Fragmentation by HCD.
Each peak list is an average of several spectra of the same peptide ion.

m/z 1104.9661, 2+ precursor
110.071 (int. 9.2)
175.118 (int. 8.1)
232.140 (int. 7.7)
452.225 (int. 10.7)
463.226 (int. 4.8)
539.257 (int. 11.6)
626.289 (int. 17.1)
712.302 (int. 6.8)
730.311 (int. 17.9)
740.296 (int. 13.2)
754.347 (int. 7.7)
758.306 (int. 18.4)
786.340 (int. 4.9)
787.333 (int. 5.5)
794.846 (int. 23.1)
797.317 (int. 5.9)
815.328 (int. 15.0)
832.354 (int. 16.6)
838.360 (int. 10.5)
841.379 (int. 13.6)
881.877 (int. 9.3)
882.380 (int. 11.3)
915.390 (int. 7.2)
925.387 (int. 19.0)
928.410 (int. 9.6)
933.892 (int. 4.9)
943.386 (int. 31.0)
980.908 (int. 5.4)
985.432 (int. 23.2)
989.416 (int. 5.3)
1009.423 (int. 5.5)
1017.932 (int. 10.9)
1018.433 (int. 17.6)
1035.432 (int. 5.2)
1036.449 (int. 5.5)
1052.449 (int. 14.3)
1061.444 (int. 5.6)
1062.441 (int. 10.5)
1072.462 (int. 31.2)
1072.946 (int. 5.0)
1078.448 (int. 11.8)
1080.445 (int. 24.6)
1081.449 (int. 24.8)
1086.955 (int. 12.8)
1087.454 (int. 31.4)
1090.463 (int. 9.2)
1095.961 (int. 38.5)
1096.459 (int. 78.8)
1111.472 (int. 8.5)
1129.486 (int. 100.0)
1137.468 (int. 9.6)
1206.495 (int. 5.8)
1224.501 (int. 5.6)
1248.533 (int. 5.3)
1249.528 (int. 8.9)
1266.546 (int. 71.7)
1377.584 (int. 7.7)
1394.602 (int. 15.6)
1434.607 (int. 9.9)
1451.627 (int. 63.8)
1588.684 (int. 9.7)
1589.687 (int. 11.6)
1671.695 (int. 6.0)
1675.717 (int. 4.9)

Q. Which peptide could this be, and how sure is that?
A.
- SSGQSSSHGQHGSGSSQSSGYGR (prob. 0.99)

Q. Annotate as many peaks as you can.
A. y12 at 1129.486; parent-NH3²⁺ at 1096.459; y13 at 1266.546; y15 at 1451.627; parent-H2O²⁺ at 1095.961; y11 at 1072.462; b10 at 943.386; b11 13C at 1081.449; b11 at 1080.445; y10 at 985.432; y16²⁺ at 794.846; y19²⁺ at 925.387; b8 at 758.306; a8 at 730.311; y6 at 626.289; y14 at 1394.602; b9 at 815.328; y22-H2O²⁺ at 1052.449; y8 at 841.379; b8-H2O at 740.296; y16 13C at 1589.687; y5 at 539.257; y18²⁺ 13C at 882.380; y4 at 452.225; b11-H2O at 1062.441; y17²⁺ at 838.360; y15-NH3 at 1434.607; y16 at 1588.684; y9 at 928.410; b12 at 1137.468; y18²⁺ at 881.877; Imm-H at 110.071; y13-NH3 at 1249.528; y12-H2O at 1111.472; y1 at 175.118; y14-NH3 at 1377.584; y7 at 754.347; y2 at 232.140; a10 at 915.390; b9-H2O at 797.317; b13-H2O at 1206.495; b13 at 1224.501; y22²⁺ at 1061.444; a9 at 787.333; y13-H2O at 1248.533; y17 at 1675.717; y16-NH3²⁺ at 786.340

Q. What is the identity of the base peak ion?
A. Peak m/z 1129.486 -> y12: the last 12 residues (GSGSSQSSGYGR), charge 1+.